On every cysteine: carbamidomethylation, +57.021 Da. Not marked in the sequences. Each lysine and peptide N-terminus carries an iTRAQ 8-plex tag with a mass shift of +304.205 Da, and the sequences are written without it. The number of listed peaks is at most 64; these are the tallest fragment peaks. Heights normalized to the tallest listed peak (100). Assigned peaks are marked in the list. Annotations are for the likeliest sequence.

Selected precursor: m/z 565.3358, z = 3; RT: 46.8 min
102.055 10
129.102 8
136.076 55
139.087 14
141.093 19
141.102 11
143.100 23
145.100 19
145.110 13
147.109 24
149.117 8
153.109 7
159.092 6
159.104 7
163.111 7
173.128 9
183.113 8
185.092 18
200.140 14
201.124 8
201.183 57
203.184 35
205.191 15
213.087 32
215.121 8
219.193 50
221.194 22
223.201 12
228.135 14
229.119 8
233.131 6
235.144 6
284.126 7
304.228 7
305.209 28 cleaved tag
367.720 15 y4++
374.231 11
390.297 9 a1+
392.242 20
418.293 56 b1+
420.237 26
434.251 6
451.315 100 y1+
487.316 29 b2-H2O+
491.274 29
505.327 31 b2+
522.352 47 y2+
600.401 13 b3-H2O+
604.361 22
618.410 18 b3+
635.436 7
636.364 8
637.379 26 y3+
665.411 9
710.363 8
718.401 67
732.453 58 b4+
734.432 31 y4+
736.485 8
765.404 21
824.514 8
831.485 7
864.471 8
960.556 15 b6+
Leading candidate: LSLNIDPDAK
Certainty: confident, 99%
Modified residues: only the fixed ones | Chemical formula: C61[13C]14H128N18[15N]2O23 | Explained intensity: 36% | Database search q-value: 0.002 | Protein: Endoplasmin (HSP90B1, P14625) | Neutral mass: 1692.986 Da
Likely also present: DALNIETAIK, 3+, precursor 566.01. Ions: 491.274 b2+ | 604.361 b3+ | 635.436 y3+ | 718.401 b4+ | 736.485 y4+ | 831.485 b5+

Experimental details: The sample under study is from Homo sapiens. Sample details: material: uterosacral ligament connective tissue. Protein cleavage by trypsin. Instrument | Q Exactive.